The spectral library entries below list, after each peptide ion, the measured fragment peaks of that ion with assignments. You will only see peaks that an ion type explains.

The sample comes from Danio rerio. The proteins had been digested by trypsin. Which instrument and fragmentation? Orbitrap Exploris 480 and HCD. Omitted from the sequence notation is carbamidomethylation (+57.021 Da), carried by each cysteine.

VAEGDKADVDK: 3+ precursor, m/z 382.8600
* 129.102 (100.0) = y(1)-18
* 130.086 (37.3) = y(1)-17
* 143.118 (58.4) = a(2)
* 147.113 (56.2) = y(1)
* 171.113 (25.7) = b(2)
* 173.092 (42.0) = int. AE-28
* 201.087 (25.3) = int. AE
* 244.130 (8.9) = y(2)-18
* 262.141 (37.8) = y(2)
* 338.188 (8.0) = y(6)^2
* 361.209 (26.0) = y(3)
* 424.212 (28.3) = y(8)^2
* 476.234 (19.3) = y(4)
* 479.728 (51.0) = y(9)-18^2
* 488.733 (23.2) = y(9)^2
* 524.251 (48.7) = y(10)^2
* 547.272 (35.4) = y(5)
* 675.369 (16.1) = y(6)
* 847.415 (43.4) = y(8)
Match probability: 99%

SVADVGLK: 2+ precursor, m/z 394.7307
* 129.102 (12.7) = y(1)-18
* 130.086 (6.8) = y(1)-17
* 143.118 (4.0) = int. VA-28
* 147.113 (19.6) = y(1)
* 159.113 (100.0) = a(2)
* 171.113 (2.3) = int. VA
* 187.110 (17.3) = b(2)
* 260.197 (5.5) = y(2)
* 272.124 (2.6) = int. DVG
* 317.219 (10.6) = y(3)
* 343.162 (9.9) = int. ADVG
* 416.287 (22.8) = y(4)
* 531.314 (7.5) = y(5)
* 602.352 (57.3) = y(6)
* 701.421 (2.1) = y(7)
Match probability: 99%

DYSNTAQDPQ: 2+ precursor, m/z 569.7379
* 130.050 (11.6) = y(1)-17
* 136.076 (18.1) = imm(Y)
* 147.076 (34.5) = y(1)
* 185.092 (8.9) = int. DP-28
* 202.083 (6.7) = int. SN
* 213.086 (5.4) = int. DP
* 216.099 (7.8) = int. NT
* 227.102 (8.2) = y(2)-17
* 244.095 (6.9) = int. QD
* 244.130 (100.0) = y(2)
* 251.103 (57.9) = a(2)
* 279.098 (13.9) = b(2)
* 285.120 (4.9) = int. SNT-18
* 303.131 (6.6) = int. SNT
* 359.156 (16.4) = y(3)
* 366.130 (4.3) = b(3)
* 581.221 (7.7) = b(5)
Match probability: 99%

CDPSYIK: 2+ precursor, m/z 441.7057
* 129.102 (90.9) = y(1)-18
* 130.086 (37.6) = y(1)-17
* 133.043 (46.4) = a(1)
* 136.076 (60.8) = imm(Y)
* 147.113 (74.6) = y(1)
* 248.071 (17.4) = a(2)
* 260.197 (19.3) = y(2)
* 276.065 (30.5) = b(2)
* 304.176 (24.8) = y(5)^2
* 330.144 (23.9) = int. PSY-18
* 348.156 (45.4) = int. PSY
* 510.292 (23.6) = y(4)
* 607.346 (100.0) = y(5)
Match probability: 95%

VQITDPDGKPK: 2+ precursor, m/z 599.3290
* 129.102 (16.2) = y(1)-18
* 211.108 (23.8) = b(2)-17
* 226.155 (5.9) = y(2)-18
* 228.135 (100.0) = b(2)
* 244.166 (17.0) = y(2)
* 321.181 (7.5) = y(6)^2
* 341.219 (9.4) = b(3)
* 398.204 (39.5) = int. PDGK
* 429.282 (15.8) = y(4)
* 540.788 (11.7) = y(10)-18^2
* 541.281 (11.6) = y(10)-17^2
* 641.362 (81.4) = y(6)
* 756.389 (16.4) = y(7)
* 857.437 (50.9) = y(8)
* 970.522 (65.9) = y(9)
* 1081.560 (5.4) = y(10)-17
Match probability: 99%